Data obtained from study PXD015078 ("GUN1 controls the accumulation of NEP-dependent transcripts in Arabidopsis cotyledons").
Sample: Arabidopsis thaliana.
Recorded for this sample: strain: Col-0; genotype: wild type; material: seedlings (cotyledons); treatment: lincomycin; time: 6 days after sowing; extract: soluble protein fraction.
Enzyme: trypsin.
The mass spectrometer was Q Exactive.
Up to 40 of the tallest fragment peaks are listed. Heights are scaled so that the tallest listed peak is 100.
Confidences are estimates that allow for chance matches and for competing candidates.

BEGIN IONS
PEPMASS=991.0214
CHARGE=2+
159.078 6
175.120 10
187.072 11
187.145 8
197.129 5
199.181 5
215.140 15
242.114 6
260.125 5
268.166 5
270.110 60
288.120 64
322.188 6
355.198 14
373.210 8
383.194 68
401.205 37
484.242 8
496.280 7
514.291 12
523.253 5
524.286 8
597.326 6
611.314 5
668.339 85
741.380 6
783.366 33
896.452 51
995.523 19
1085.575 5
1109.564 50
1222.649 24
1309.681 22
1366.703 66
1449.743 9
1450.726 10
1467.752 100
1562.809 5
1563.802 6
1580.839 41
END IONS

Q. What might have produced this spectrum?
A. DATIITGSLNVIDGSTTFR
Confidence in the match: very strong

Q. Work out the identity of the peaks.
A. 159.078 [a2], 175.120 [y1], 187.072 [b2], 187.145 [int(TI-CO)], 197.129 [int(TI-H2O)], 215.140 [int(TI)], 260.125 [a3], 270.110 [b3-H2O], 288.120 [b3], 322.188 [y2], 373.210 [a4], 383.194 [b4-H2O], 401.205 [b4], 496.280 [b5-H2O], 514.291 [b5], 524.286 [y4], 597.326 [b6-H2O], 611.314 [y5], 668.339 [y6], 741.380 [b8-H2O], 783.366 [y7], 896.452 [y8], 995.523 [y9], 1109.564 [y10], 1222.649 [y11], 1309.681 [y12], 1366.703 [y13], 1449.743 [y14-H2O], 1450.726 [y14-NH3], 1467.752 [y14], 1563.802 [y15-NH3], 1580.839 [y15]

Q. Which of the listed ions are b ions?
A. b2, b3, b4 and b5.

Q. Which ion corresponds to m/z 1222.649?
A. m/z 1222.649 is assigned as y11, that is, the last 11 residues (LNVIDGSTTFR), charge 1+.

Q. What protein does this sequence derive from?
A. Pectinesterase/pectinesterase inhibitor 18 (PME18, Q1JPL7), residues 305 to 323; the same sequence is also encoded elsewhere (other genes: 3).

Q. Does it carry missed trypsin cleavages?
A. No site was missed.